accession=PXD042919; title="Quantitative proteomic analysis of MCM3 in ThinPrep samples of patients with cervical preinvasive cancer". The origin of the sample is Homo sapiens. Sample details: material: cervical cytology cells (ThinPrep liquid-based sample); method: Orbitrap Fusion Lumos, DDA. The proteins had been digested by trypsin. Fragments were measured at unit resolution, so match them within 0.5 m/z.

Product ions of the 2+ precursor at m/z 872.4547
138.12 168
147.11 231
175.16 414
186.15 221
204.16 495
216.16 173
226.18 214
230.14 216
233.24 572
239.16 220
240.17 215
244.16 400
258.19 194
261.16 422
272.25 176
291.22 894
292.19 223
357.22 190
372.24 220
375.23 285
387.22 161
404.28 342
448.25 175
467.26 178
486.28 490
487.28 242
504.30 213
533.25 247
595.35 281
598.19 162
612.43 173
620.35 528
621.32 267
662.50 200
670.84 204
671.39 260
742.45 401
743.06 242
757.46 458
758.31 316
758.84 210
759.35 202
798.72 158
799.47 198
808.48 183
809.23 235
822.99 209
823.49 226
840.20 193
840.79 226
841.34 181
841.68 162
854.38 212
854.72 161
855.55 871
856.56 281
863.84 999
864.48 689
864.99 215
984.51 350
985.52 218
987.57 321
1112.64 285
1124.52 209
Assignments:
- 147.11: y1 +K
- 204.16: y2 +G
- 291.22: y3 +S
- 404.28: y4 +I
- 533.25: y5 +E
- 620.35: y6 +S
- 757.46: y7 +H
- 984.51: y9 +NL
- 1112.64: y10 +K
- 261.16: b2 +FL
- 375.23: b3 +N
- 504.30: b4 +E
- 987.57: b8
- 1124.52: b9 +H
- 186.15: y2-H2O
- 387.22: y4-NH3
- 357.22: b3-H2O
- 486.28: b4-H2O
- 233.24: a2
- 742.45: b6-H2O or y13++
- 863.84: p-H2O++
- 621.32: y6 M+1
- 985.52: y9 M+1
Best hit: FLNEQKNLHSEISGK
How sure: 99%
Close rivals: none close
Mods: none
Molecular formula: C76H122N22O25
Theoretical neutral mass: 1742.8951 Da
Protein: Desmoplakin (DSP, P15924)
Taxon: Homo sapiens